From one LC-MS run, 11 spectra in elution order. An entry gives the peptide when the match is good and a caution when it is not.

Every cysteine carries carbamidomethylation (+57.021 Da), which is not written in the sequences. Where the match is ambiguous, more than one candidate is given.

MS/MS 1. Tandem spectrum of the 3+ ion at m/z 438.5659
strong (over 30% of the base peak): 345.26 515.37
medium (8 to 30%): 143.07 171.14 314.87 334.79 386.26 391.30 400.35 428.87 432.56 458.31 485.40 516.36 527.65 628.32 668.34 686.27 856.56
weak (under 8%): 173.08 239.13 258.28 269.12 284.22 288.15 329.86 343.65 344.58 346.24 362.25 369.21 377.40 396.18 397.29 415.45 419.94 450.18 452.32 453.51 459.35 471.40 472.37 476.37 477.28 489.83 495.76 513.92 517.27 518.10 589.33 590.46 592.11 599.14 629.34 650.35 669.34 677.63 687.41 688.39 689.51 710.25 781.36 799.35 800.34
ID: MMHQASIGLGIR
ID confidence: 0.99
Modifications: none; Chemical formula: C55H96N18O15S2; Mass error: +1.1 ppm; Precursor neutral mass: 1312.676 Da; Stretches of unproven order: M1-S6, I11-R12
Identified fragments:
y_3^2	173.08
y_2	288.15
y_6^2	314.87
b_6-18^2	334.79
b_6^2	343.65
y_3	345.26
b_7-18^2	391.30
b_7^2	400.35
b_8^2	428.87
parent-18^3	432.56
y_4	458.31
y_4 iso1	459.35
b_9^2	485.40
b_10^2	513.92
y_5	515.37
y_5 iso1	516.36
y_6	628.32
y_6 iso1	629.34
b_6-18	668.34
b_6-18 iso1	669.34
b_6	686.27
b_6 iso1	687.41
b_7-18	781.36
b_7	799.35

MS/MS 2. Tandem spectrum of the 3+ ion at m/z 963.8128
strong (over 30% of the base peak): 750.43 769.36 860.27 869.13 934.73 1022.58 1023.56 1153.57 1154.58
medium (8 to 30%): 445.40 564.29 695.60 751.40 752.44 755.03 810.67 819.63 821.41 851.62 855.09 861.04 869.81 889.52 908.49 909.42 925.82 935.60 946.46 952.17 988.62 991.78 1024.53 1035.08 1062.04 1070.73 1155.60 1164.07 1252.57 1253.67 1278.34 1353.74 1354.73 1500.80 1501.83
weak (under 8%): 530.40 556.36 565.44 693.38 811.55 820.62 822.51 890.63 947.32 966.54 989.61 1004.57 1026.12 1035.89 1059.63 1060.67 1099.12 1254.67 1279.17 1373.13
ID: ATIGGRPVHVASQDFTVMGGSAGETQSTK
ID confidence: 0.99
Modifications: none; Chemical formula: C121H197N37O43S; Mass error: +2.7 ppm; Precursor neutral mass: 2888.417 Da; Stretches of unproven order: A1-R6, P7-H9, S12-D14, T25-Q26, S27-K29
Identified fragments:
b_9^2	445.40
b_11^2	530.40
b_6	556.36
y_5	564.29
y_5 iso1	565.44
y_6	693.38
b_14^2	695.60
y_7	750.43
y_7 iso1	751.40
b_15^2	769.36
b_16-18^2	810.67
b_16^2	819.63
y_8	821.41
y_8 iso1	822.51
b_17-18^2	860.27
b_17^2 or y_26^3	869.13
b_9	889.52
b_9 iso1	890.63
y_9	908.49
y_9 iso1	909.42
b_18^2	934.73
b_10	988.62
b_10 iso1	989.61
b_20^2	991.78
y_11-18	1004.57
y_11	1022.58
y_11 iso1	1023.56
b_21-18^2	1026.12
b_21^2	1035.08
b_11	1059.63
y_21-18^2	1060.67
b_22^2	1070.73
b_23^2	1099.12
y_12	1153.57
y_12 iso1	1154.58
b_24^2	1164.07
y_13	1252.57
y_13 iso1	1253.67
b_26^2	1278.34
y_14	1353.74
y_14 iso1	1354.73
y_15	1500.80
y_15 iso1	1501.83

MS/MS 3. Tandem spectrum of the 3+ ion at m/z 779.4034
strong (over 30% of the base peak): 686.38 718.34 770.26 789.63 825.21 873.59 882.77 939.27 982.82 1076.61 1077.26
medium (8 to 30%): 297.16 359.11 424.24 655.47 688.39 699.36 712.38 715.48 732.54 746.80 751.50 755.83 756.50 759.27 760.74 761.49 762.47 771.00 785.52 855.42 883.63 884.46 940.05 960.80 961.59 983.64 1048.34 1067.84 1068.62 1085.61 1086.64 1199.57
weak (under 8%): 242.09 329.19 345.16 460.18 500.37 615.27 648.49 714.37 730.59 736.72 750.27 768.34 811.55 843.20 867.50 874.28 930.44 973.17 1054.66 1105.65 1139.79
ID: AIGMSLDAGGHLTHGFRPNISGK
ID confidence: 0.99
Modifications: none; Chemical formula: C101H162N32O30S; Mass error: +1.2 ppm; Precursor neutral mass: 2335.188 Da; Stretches of unproven order: H11-R17, P18-K23
Identified fragments:
b_3	242.09
b_5	460.18
y_5-18	500.37
y_6	615.27
b_7	688.39
y_20^3	699.36
y_21^3	718.34
y_13^2	732.54
y_22^3	755.83
b_8	759.27
y_15^2	789.63
y_16^2	825.21
b_10-18	855.42
b_10	873.59
y_17^2	882.77
y_18^2	939.27
y_19^2	982.82
y_20^2	1048.34
y_21^2	1076.61
b_22-18^2	1086.64
b_12-18	1105.65

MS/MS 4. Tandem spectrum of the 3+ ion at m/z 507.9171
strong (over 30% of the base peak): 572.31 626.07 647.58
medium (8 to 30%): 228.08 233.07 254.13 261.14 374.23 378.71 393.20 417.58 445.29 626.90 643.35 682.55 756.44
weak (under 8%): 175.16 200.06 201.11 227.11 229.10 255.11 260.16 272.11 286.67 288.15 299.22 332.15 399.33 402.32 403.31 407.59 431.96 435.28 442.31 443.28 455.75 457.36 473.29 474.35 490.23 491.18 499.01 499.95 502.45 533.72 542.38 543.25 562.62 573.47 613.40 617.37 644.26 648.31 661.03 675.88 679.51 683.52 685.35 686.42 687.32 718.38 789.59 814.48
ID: ASIPESYLEHYGR
ID confidence: 0.80
Precursor neutral mass: 1520.729 Da
Identified fragments:
y_1	175.16
b_3-18	254.13
b_3	272.11
y_6-18^2	378.71
y_10^3	417.58
y_10^2	626.07
y_5-18	643.35
y_5-18 iso1	644.26
y_11^2	682.55
y_6-18	756.44

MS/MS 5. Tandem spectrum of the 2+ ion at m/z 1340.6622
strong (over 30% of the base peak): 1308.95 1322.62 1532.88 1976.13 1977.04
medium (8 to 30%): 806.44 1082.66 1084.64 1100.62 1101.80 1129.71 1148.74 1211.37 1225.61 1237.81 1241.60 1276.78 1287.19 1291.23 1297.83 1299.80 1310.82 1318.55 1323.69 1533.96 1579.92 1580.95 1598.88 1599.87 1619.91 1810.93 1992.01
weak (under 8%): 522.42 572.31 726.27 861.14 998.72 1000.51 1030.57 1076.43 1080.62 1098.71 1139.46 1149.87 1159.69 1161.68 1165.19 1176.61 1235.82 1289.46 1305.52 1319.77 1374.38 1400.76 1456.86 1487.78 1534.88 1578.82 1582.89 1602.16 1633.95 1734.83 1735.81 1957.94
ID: GM(ox)VLCKPGSTTPHTDFEGQVYVLK
ID confidence: 0.90
Modifications: oxidation on M2; Chemical formula: C118H186N30O37S2; Mass error: +2.3 ppm; Precursor neutral mass: 2679.310 Da; Stretches of unproven order: G1-K6, P7-S9, P12-D15, F16-E17, G18-V20, L23-K24
Identified fragments:
y_4	522.42
y_7	806.44
b_10-17	1030.57
y_9	1082.66
b_11	1148.74
b_11 iso1	1149.87
b_21^2	1161.68
b_22^2	1211.37
y_13	1532.88
y_13 iso1	1533.96
b_15	1598.88
b_15 iso1	1599.87
y_14	1633.95
y_15	1734.83
y_15 iso1	1735.81
y_18-18	1957.94
y_18	1976.13
y_18 iso1	1977.04

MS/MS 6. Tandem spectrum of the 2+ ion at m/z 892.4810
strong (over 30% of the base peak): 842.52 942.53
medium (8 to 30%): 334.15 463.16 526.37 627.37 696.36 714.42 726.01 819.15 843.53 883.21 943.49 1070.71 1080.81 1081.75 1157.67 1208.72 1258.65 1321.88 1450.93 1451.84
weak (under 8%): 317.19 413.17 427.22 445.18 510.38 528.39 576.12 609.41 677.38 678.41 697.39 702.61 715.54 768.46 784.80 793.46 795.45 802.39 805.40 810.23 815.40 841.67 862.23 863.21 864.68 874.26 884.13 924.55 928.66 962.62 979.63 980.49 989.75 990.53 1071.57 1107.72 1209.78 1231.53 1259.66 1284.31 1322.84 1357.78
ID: VVLDVTSKPPATIEWE
ID confidence: 0.99
Modifications: none; Chemical formula: C82H130N18O26; Mass error: +4.0 ppm; Precursor neutral mass: 1782.947 Da; Stretches of unproven order: L3-D4, P9-A11
Identified fragments:
y_2	334.15
b_4	427.22
y_3-18	445.18
y_3	463.16
b_5	526.37
b_6-18	609.41
b_6	627.37
y_5	677.38
b_7-18	696.36
b_7	714.42
b_7 iso1	715.54
b_14^2	726.01
y_14^2	793.46
b_15^2	819.15
b_8	842.52
b_8 iso1	843.53
y_8-18	924.55
y_8	942.53
y_8 iso1	943.49
y_9	1070.71
y_9 iso1	1071.57
b_11	1107.72
y_10	1157.67
b_12	1208.72
b_12 iso1	1209.78
y_11	1258.65
y_11 iso1	1259.66
b_13	1321.88
b_13 iso1	1322.84
y_12	1357.78
b_14	1450.93
b_14 iso1	1451.84

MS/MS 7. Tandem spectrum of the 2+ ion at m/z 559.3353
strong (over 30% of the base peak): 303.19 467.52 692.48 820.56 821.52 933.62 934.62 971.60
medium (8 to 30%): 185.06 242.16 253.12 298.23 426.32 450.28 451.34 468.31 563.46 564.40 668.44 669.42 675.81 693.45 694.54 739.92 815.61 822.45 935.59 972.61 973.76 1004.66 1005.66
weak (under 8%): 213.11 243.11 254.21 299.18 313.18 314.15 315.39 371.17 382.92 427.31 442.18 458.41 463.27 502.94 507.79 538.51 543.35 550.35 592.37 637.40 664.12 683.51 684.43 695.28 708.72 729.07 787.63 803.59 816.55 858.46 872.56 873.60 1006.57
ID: IAIQEIFGVK
ID confidence: 0.99
Modifications: none; Chemical formula: C53H88N12O14; Mass error: +1.6 ppm; Precursor neutral mass: 1116.656 Da; Stretches of unproven order: none
Identified fragments:
b_2	185.06
b_3	298.23
y_3	303.19
b_4	426.32
b_4 iso1	427.31
y_4	450.28
y_8^2	467.52
y_9^2	502.94
parent-18^2	550.35
y_5	563.46
b_6	668.44
y_6	692.48
y_6 iso1	693.45
a_7	787.63
y_7-17	803.59
b_7	815.61
b_7 iso1	816.55
y_7	820.56
y_7 iso1	821.52
b_8	872.56
y_8	933.62
y_8 iso1	934.62
b_9	971.60
b_9 iso1	972.61
y_9	1004.66
y_9 iso1	1005.66

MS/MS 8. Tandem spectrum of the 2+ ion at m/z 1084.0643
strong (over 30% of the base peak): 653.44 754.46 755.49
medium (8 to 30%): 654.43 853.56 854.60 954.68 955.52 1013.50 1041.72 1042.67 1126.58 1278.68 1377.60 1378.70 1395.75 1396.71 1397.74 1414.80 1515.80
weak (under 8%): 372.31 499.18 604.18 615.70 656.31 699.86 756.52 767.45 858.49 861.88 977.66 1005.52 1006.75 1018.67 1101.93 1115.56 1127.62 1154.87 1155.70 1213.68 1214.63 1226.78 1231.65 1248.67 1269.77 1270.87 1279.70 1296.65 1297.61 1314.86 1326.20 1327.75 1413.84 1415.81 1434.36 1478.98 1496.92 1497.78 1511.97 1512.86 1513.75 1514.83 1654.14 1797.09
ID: YSEYLELDLSTVTPAIAGPK
ID confidence: 0.90
Modifications: none; Chemical formula: C99H155N21O33; Mass error: +2.0 ppm; Precursor neutral mass: 2166.114 Da; Stretches of unproven order: Y1-L5, E6-L7, P14-I16, A17-K20
Identified fragments:
y_4	372.31
y_7	653.44
y_7 iso1	654.43
b_5	656.31
y_8	754.46
y_8 iso1	755.49
b_6-18	767.45
y_9	853.56
y_9 iso1	854.60
y_10	954.68
y_10 iso1	955.52
b_8	1013.50
y_11	1041.72
y_11 iso1	1042.67
b_9	1126.58
b_9 iso1	1127.62
y_12	1154.87
b_10	1213.68
b_10 iso1	1214.63
y_13	1269.77
y_13 iso1	1270.87
b_11-18	1296.65
b_11-18 iso1	1297.61
b_12-18	1395.75
b_12-18 iso1	1396.71
b_12	1413.84
b_13-18	1496.92
b_13-17	1497.78
y_15	1511.97
y_15 iso1	1512.86
b_13	1514.83

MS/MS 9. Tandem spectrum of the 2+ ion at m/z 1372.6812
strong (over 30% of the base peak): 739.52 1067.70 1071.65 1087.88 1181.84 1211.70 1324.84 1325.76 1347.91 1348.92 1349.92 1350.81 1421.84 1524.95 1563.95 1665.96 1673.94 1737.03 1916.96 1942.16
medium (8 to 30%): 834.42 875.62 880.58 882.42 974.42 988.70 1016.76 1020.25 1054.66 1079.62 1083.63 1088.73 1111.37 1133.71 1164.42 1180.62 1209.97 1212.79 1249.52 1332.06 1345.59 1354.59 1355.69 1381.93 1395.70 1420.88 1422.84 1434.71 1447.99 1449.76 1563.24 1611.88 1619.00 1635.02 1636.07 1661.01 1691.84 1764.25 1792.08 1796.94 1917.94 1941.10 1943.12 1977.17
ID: SVWIIGGDGWAYDIGSGGVDHVLASGR
ID confidence: 0.90
Modifications: none; Chemical formula: C123H182N34O38; Mass error: +4.5 ppm; Precursor neutral mass: 2743.348 Da; Stretches of unproven order: S1-G7, G9-W10, A11-D13, G15-S16, V19-D20, H21-R27
Identified fragments:
y_7	739.52
y_20^2	1016.76
y_11	1067.70
b_10	1071.65
y_13	1211.70
y_13 iso1	1212.79
y_14	1324.84
y_14 iso1	1325.76
b_13	1420.88
y_17	1673.94
b_18	1792.08
y_19	1916.96
y_19 iso1	1917.94

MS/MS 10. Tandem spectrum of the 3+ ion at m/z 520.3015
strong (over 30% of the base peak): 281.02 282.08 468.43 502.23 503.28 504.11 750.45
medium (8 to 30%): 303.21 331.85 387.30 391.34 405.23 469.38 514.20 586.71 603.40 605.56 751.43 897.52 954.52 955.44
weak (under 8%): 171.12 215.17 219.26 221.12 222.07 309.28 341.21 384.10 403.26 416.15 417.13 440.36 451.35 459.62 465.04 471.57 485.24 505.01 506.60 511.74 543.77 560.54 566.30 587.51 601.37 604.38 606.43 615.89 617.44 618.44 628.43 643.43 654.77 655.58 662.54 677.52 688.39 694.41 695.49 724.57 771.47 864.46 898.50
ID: RLVVHGFFTDIVR
ID confidence: 0.99
Modifications: none; Chemical formula: C73H115N21O17; Mass error: +3.0 ppm; Precursor neutral mass: 1557.883 Da; Stretches of unproven order: R1-H5, V12-R13
Identified fragments:
b_5^2	303.21
b_6^2	331.85
y_3	387.30
b_7^2	405.23
b_4-17	451.35
b_4 or y_12^3	468.43
y_4	502.23
b_10^2 or y_10-18^2	586.71
y_5	603.40
y_5 iso1	604.38
b_5	605.56
b_11^2	643.43
b_6	662.54
y_6	750.45
y_6 iso1	751.43
y_7	897.52
y_7 iso1	898.50
y_8	954.52
y_8 iso1	955.44

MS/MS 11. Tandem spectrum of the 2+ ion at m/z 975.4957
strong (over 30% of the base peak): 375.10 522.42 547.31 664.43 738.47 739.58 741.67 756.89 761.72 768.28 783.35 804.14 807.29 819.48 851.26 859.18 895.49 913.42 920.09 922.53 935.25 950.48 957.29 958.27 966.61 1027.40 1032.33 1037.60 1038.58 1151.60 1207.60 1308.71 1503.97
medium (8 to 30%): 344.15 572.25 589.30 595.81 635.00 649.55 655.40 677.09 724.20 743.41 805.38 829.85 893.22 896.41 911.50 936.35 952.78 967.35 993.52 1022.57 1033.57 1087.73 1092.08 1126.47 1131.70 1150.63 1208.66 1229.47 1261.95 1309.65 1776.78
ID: ITIEGQTGIAFTEDVEAR
ID confidence: 0.90
Modifications: none; Chemical formula: C84H136N22O31; Mass error: +1.4 ppm; Precursor neutral mass: 1948.977 Da; Stretches of unproven order: I1-Q6, A10-F11, T12-E13, D14-V15, E16-R18
Identified fragments:
y_3	375.10
y_5-17	572.25
y_5	589.30
b_7	743.41
b_8-17	783.35
y_7	819.48
b_9-18	895.49
b_9-18 iso1	896.41
b_9	913.42
y_9	1037.60
y_9 iso1	1038.58
b_11	1131.70
y_10	1150.63
y_11	1207.60
y_11 iso1	1208.66
y_12	1308.71
y_12 iso1	1309.65

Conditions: The sample was obtained from Cutibacterium granulosum DSM 20700. Protease used: trypsin. Data were collected with CID fragmentation on Orbitrap Fusion Lumos. Fragment tolerance: 0.5 m/z.